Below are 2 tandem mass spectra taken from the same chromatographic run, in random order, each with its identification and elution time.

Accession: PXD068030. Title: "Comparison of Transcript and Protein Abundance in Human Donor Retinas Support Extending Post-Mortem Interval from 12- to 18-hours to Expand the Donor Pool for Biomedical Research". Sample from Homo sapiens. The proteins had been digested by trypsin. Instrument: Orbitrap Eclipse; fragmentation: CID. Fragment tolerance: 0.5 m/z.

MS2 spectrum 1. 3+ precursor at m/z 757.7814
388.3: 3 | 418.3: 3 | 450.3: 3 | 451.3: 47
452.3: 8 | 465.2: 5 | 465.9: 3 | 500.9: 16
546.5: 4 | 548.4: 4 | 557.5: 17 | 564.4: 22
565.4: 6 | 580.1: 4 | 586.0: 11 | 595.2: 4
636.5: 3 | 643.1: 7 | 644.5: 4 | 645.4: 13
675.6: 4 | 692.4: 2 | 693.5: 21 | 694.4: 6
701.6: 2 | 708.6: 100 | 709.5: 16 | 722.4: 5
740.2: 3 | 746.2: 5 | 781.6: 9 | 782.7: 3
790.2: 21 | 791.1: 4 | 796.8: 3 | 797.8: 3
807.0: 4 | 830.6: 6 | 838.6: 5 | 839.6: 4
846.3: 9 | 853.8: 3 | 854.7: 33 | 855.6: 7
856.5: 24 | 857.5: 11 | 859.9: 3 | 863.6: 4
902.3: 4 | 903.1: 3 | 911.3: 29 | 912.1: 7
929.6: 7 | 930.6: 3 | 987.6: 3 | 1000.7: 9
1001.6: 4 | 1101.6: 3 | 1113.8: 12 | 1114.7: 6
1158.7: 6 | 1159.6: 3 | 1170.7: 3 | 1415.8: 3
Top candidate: (tmtpro)-ILLGEVALGNMYELK(tmtpro)
P(correct): 99%
Competing matches: none
Interpreted peaks: b1 = 418.3 | y1 = 451.3 | y1 13C = 452.3 | b7²⁺ = 500.9 | y2-H2O = 546.5 | b8-H2O²⁺ = 548.4 | b8²⁺ = 557.5 | y2 = 564.4 | y2 13C = 565.4 | b9²⁺ = 586.0 | y8²⁺ = 636.5 | b10²⁺ = 643.1 | b3 = 644.5 | y3 = 693.5 | y3 13C = 694.4 | b4 = 701.6 | b11²⁺ = 708.6 | b12²⁺ = 790.2 | b5 = 830.6 | y4-H2O = 838.6 | b13²⁺ = 854.7 | y4 = 856.5 | y4 13C = 857.5 | b14²⁺ = 911.3 | b6 = 929.6 | b6 13C = 930.6 | y5 = 987.6 | b7 = 1000.7 | b7 13C = 1001.6 | y6 = 1101.6 | b8 = 1113.8 | b8 13C = 1114.7 | y7 = 1158.7 | y7 13C = 1159.6 | b9 = 1170.7 | b11 = 1415.8
tR = 100.9 min

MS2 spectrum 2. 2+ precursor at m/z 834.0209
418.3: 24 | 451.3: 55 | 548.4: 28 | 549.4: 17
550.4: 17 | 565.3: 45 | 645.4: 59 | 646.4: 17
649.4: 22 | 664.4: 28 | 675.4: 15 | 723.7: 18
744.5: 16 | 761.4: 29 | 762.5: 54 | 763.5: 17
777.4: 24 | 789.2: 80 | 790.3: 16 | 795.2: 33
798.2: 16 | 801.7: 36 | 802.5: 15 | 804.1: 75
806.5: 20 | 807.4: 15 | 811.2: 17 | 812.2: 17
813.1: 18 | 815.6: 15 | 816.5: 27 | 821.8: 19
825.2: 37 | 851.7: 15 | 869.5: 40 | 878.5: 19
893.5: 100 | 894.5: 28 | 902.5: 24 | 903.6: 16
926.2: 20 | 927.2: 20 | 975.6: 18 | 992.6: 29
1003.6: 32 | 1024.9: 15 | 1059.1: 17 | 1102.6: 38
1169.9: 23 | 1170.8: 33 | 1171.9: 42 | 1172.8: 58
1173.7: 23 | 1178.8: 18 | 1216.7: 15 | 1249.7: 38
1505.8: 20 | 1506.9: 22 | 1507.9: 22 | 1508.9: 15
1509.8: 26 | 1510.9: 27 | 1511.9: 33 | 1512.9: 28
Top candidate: (tmtpro)-IASVNTLVNK(tmtpro)
P(correct): 99%
Competing matches: none
Interpreted peaks: b1 = 418.3 | y1 = 451.3 | a3 or y2-NH3 = 548.4 | y2 = 565.3 | y3 = 664.4 | b4 = 675.4 | y4 = 777.4 | precursor-H2O²⁺ = 825.2 | y5 = 878.5 | y6-NH3 or a7 = 975.6 | y6 = 992.6 | b7 = 1003.6 | b8 = 1102.6 | y8 = 1178.8 | b9 = 1216.7 | y9 = 1249.7
tR = 61.6 min